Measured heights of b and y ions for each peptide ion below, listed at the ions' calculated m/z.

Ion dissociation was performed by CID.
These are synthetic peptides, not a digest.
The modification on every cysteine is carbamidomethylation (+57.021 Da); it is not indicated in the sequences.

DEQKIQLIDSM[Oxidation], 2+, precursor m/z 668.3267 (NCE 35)
245.077 2 b2
253.085 8 y2
368.112 36 y3
373.135 2 b3
481.196 17 y4
482.263 5 y8²⁺
484.774 2 b8²⁺
501.230 4 b4
542.288 2 b9²⁺
546.292 7 y9²⁺
585.804 4 b10²⁺
594.280 28 y5
610.813 6 y10²⁺
614.314 17 b5
722.339 12 y6
742.373 26 b6
835.423 7 y7
855.457 24 b7
963.518 4 y8
968.541 100 b8
1083.568 12 b9
1091.577 1 y9
1170.600 4 b10

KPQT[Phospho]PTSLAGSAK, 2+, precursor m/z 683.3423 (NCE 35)
218.150 2 y2
226.155 27 b2
305.182 2 y3
354.214 2 b3
362.203 7 y4
367.168 1 b6²⁺
416.232 1 y9²⁺
433.241 9 y5
467.226 2 b8²⁺
531.255 2 b10²⁺
535.228 7 b4
546.325 5 y6
570.768 10 y11²⁺
574.771 2 b11²⁺
610.290 9 b12²⁺
619.295 28 y12²⁺
633.357 8 y7
733.328 3 b6
734.404 5 y8
820.360 1 b7
831.457 100 y9
933.444 3 b8
1004.481 3 b9
1012.471 24 y10
1061.503 10 b10
1140.530 6 y11
1219.572 7 b12
1237.582 4 y12

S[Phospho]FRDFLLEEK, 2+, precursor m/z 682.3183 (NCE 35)
276.155 10 y2
405.198 4 y3
423.681 2 b6²⁺
471.175 1 b3
518.282 6 y4
525.285 12 y8²⁺
586.202 10 b4
598.819 100 y9²⁺
609.266 2 b9²⁺
733.271 3 b5
778.435 12 y6
893.461 4 y7
959.439 4 b7
1088.481 11 b8
1217.524 5 b9

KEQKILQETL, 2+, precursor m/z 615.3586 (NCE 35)
233.150 9 y2
258.145 9 b2
362.192 9 y3
370.737 9 b6²⁺
386.203 14 b3
434.766 9 b7²⁺
490.251 18 y4
499.287 36 b8²⁺
514.298 23 b4
549.811 100 b9²⁺
551.311 5 y9²⁺
603.335 18 y5
627.382 23 b5
716.419 5 y6
740.466 32 b6
844.514 9 y7
868.525 27 b7
972.572 14 y8
997.568 18 b8
1101.615 27 y9

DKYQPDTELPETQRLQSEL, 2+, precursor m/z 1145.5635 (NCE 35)
407.193 5 b3
535.251 8 b4
632.304 2 b5
745.420 7 y6
747.331 22 b6
829.915 2 y14²⁺
848.378 2 b7
851.408 2 b14²⁺
873.479 6 y7
878.442 8 y15²⁺
907.950 2 b15²⁺
942.471 4 y16²⁺
971.979 10 b16²⁺
974.527 17 y8
977.421 8 b8
1015.495 6 b17²⁺
1024.003 3 y17²⁺
1080.016 21 b18²⁺
1088.050 64 y18²⁺
1090.505 27 b9
1103.569 4 y9
1200.622 100 y10
1313.706 31 y11
1316.600 7 b11
1417.648 2 b12
1442.749 9 y12
1543.796 45 y13
1545.707 8 b13
1658.823 3 y14
1701.808 2 b14
1755.876 76 y15
1814.892 2 b15
1883.935 2 y16

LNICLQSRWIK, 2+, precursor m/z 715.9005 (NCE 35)
228.134 14 b2
260.197 5 y2
341.218 11 b3
345.208 1 y5²⁺
409.238 5 y6²⁺
446.276 15 y3
465.780 4 y7²⁺
493.266 12 b8²⁺
501.249 11 b4
545.795 19 y8²⁺
586.306 34 b9²⁺
602.377 100 y4
614.333 12 b5
642.848 23 b10²⁺
659.358 40 y10²⁺
689.409 51 y5
742.392 5 b6
817.468 42 y6
829.424 7 b7
930.552 35 y7
985.525 41 b8
1090.583 42 y8
1171.604 34 b9
1203.667 12 y9
1284.688 71 b10

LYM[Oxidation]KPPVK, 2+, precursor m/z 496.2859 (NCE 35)
147.113 3 y1
276.646 8 b4²⁺
277.155 19 b2
343.234 3 y3
358.212 33 y6²⁺
373.699 1 b6²⁺
423.233 3 b7²⁺
424.190 14 b3
440.287 100 y4
552.285 6 b4
568.382 29 y5
649.338 1 b5
715.417 74 y6
845.459 17 b7
878.480 4 y7

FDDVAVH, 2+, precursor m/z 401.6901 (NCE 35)
156.077 7 y1
263.103 59 b2
326.182 30 y3
378.130 19 b3
425.251 15 y4
477.198 7 b4
540.278 100 y5
655.305 22 y6

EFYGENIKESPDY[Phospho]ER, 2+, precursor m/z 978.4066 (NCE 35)
277.118 2 b2
304.162 2 y2
440.182 7 b3
488.176 1 y7²⁺
491.237 1 b8²⁺
497.203 1 b4
547.191 31 y3
552.224 4 y8²⁺
555.759 1 b9²⁺
599.275 2 b10²⁺
626.246 5 b5
647.801 6 b11²⁺
662.218 6 y4
665.787 37 y10²⁺
705.315 5 b12²⁺
730.309 2 y11²⁺
740.289 4 b6
759.271 96 y5
826.829 3 b13²⁺
840.351 47 y13²⁺
846.303 100 y6
853.373 16 b7
891.351 3 b14²⁺
913.885 50 y14²⁺
981.468 1 b8
1103.441 52 y8
1110.510 26 b9
1197.542 16 b10
1216.525 15 y9
1294.595 1 b11
1330.568 17 y10
1409.622 14 b12
1516.632 4 y12
1652.652 2 b13
1679.695 1 y13
1781.694 6 b14

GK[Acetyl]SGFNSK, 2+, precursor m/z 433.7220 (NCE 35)
147.113 2 y1
228.134 34 b2
234.145 3 y2
260.132 1 b5²⁺
315.166 17 b3
348.188 4 y3
405.211 5 y7²⁺
495.256 2 y4
519.256 2 b5
552.278 20 y5
633.299 1 b6
639.310 100 y6
720.331 3 b7

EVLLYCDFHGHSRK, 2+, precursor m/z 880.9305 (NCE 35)
303.214 2 y2
342.202 10 b3
390.246 11 y3
455.286 9 b4
492.244 2 y8²⁺
527.305 11 y4
572.259 6 y9²⁺
584.326 47 y5
589.271 7 b9²⁺
617.782 2 b10²⁺
618.350 7 b5
653.791 16 y10²⁺
686.311 3 b11²⁺
710.333 25 y11²⁺
721.385 30 y6
766.875 33 y12²⁺
778.380 8 b6
807.878 74 b13²⁺
816.409 71 y13²⁺
868.454 100 y7
893.407 6 b7
983.481 17 y8
1040.476 4 b8
1143.511 43 y9
1177.535 22 b9
1234.556 11 b10
1306.575 46 y10
1371.615 10 b11
1419.659 8 y11
1458.647 3 b12
1532.743 1 y12